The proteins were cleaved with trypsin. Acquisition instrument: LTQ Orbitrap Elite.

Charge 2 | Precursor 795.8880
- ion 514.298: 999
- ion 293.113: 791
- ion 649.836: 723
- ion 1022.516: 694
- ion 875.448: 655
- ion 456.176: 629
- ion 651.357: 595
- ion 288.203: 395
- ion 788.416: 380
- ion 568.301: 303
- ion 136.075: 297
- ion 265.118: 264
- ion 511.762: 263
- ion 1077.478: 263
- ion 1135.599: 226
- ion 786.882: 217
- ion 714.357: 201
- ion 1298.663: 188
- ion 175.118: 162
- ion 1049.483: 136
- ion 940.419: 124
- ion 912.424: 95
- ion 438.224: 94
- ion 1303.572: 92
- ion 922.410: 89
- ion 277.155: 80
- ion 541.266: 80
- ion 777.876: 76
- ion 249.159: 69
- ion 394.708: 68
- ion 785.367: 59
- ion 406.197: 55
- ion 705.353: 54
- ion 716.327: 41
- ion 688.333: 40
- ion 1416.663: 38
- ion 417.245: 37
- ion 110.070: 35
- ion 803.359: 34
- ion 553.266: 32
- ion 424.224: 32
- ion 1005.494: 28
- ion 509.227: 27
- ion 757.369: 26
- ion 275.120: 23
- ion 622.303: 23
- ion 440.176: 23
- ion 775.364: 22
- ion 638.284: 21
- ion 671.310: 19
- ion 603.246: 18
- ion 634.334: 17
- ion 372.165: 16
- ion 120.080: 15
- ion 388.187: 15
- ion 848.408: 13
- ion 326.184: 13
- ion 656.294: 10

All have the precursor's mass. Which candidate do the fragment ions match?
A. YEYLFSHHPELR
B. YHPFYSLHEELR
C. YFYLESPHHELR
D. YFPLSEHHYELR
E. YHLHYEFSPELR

Option A, YEYLFSHHPELR.

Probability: 0.99
Assigned peaks: H immonium at 110.07; F immonium at 120.08; Y immonium at 136.08; y1 at 175.12; int. YL-28 at 249.16; a2 at 265.12; int. YL at 277.16; y2 at 288.20; b2 at 293.11; int. FSH at 372.17; int. EYL-18 at 388.19; y6^2+ at 394.71; int. EYL at 406.20; y3 at 417.25; int. YLF at 424.22; y7^2+ at 438.22; b3 at 456.18; int. FSHH at 509.23; y8^2+ at 511.76; y4 at 514.30; int. EYLF at 553.27; y9^2+ at 568.30; y5-17 at 634.33; y10^2+ at 649.84; y5 at 651.36; a5 at 688.33; y11-18^2+ at 705.35; y11^2+ at 714.36; b5 at 716.33; a6 at 775.36; parent-18^2+ at 786.88; y6 at 788.42; b6 at 803.36; y7 at 875.45; a7 at 912.42; b7-18 at 922.41; b7 at 940.42; y8-17 at 1005.49; y8 at 1022.52; a8 at 1049.48; b8 at 1077.48; y9 at 1135.60; y10 at 1298.66; b10 at 1303.57; b11 at 1416.66